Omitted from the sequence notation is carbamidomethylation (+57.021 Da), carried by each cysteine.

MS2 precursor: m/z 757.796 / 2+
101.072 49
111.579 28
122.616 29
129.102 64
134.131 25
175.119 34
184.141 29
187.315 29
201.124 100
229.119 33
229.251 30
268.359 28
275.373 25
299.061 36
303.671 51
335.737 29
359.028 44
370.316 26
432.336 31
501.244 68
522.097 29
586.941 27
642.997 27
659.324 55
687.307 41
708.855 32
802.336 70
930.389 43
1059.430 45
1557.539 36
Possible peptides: unassigned

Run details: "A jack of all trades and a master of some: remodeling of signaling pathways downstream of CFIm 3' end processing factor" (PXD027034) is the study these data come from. Organism of origin: Homo sapiens. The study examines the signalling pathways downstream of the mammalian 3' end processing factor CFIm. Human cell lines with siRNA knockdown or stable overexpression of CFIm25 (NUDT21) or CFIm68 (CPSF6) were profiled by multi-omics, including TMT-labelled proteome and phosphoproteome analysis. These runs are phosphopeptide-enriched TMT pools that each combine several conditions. Analysis was carried out on Q Exactive HF.